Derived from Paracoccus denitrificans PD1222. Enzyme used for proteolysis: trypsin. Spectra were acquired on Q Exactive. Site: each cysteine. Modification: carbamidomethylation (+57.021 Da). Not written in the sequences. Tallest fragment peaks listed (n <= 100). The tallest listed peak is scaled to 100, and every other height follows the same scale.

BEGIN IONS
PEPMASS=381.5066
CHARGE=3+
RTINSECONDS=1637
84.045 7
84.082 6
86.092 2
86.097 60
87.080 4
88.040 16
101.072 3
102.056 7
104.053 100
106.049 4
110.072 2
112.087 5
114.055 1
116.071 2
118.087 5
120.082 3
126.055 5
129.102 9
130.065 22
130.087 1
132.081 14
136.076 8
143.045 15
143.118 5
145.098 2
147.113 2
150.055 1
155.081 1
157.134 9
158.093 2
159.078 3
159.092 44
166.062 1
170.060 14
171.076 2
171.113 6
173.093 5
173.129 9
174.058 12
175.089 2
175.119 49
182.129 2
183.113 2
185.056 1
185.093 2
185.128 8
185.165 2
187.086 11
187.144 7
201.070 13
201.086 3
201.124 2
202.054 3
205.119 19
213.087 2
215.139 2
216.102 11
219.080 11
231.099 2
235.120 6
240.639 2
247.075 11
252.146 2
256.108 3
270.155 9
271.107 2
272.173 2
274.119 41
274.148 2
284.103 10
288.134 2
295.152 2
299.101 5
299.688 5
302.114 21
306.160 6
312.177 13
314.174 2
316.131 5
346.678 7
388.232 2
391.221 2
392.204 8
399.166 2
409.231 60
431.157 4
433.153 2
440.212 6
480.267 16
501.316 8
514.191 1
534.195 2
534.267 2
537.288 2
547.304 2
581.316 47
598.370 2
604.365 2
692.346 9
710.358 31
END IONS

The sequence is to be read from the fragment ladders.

For precursor m/z 381.5066 and charge 3+: neutral mass 1141.498 Da.

In the y series, reading runs from the C-terminus and begins at water plus a proton (19.018):
y1 175.119: +156.101 = R
y2 312.177: +137.058 = H
y3 409.231: +97.054 = P
y4 480.267: +71.036 = A
y5 581.316: +101.049 = T
y6 710.358: +129.042 = E
Spacing between the final y ion and MH+: 432.15 = a stretch of undetermined residues

b series, N-terminal end first, starting from the mass of a proton (1.007):
b2 247.075: +246.068 = possibly D + M
b3 433.153: +186.078 = W

That gives [246.068 Da]WETAPHR; these steps do not settle the rest.

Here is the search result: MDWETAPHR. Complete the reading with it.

The gap of 246.068 is MD, calculated 246.067.
The whole peptide comes to 1141.497 Da, against 1141.498 measured.

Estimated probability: 0.99
Ions assigned: 175.119 (y1+); 312.177 (y2+); 409.231 (y3+); 205.119 (y3++); 480.267 (y4+); 240.639 (y4++); 581.316 (y5+); 710.358 (y6+); 247.075 (b2+); 433.153 (b3+); 158.093 (y1-NH3+); 295.152 (y2-NH3+); 391.221 (y3-H2O+); 392.204 (y3-NH3+); 692.346 (y6-H2O+); 346.678 (y6-H2O++); 440.212 (y7-NH3++); 219.080 (a2+); 145.098 (TA-CO internal); 155.081 (TA-H2O internal); 173.093 (TA internal); 213.087 (ET-H2O internal); 231.099 (ET internal); 235.120 (PH internal); 274.119 (DW-CO internal); 288.134 (WE-CO internal); 302.114 (DW internal); 316.131 (WE internal); 431.157 (DWE internal); 84.045 (Imm-E-H2O); 88.040 (Imm-D); 102.056 (Imm-E); 104.053 (Imm-M); 110.072 (Imm-H); 112.087 (Imm-R-NH3); 159.092 (Imm-W)